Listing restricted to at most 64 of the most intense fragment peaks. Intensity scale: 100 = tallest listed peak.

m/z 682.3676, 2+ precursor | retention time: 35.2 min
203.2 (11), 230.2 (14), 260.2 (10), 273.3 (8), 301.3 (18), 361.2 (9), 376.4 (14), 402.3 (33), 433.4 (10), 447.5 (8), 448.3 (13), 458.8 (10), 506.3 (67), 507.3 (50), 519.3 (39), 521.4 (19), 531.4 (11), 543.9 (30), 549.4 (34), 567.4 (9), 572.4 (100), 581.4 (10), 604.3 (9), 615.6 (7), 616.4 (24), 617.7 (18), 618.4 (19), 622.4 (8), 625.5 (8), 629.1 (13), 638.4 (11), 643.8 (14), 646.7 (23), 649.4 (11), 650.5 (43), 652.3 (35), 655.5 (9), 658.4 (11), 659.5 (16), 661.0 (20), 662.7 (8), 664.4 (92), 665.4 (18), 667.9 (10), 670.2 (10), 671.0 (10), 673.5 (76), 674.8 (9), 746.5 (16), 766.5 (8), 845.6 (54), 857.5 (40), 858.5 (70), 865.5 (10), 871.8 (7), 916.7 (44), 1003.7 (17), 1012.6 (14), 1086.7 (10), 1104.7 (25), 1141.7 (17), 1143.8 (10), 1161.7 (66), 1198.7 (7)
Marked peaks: y2 +PS 203.2; y3 +G 260.2; y4 +T 361.2; y5 +S 448.3; y6 +A 519.3; y7 +V 618.4; b4 604.3; b6 +AA 746.5; b7 +V 845.6; b8 +A 916.7; b9 +S 1003.7; b10 +T 1104.7; b11 +G 1161.7; b10-H2O 1086.7; b11-H2O 1143.8; parent-H2O++ 673.5
Ranking:
  [TMT6plex]-TTTAAAVASTGPS - high
Chemical formula: C54[13C]4H99N14[15N]O22; Mass error: +0.9 ppm; Explained intensity: 29%; Bond coverage: 7 of 12; Protein: Microtubule-associated protein 4 (MAP4, P27816); Species: Homo sapiens; Residues the ladder does not order: T1-A4, P12-S13

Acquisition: The sample comes from Homo sapiens. Peptides were generated by digestion with trypsin. Which instrument and fragmentation? Orbitrap Fusion Lumos and CID. MS2 resolution: low (0.5 m/z tolerance).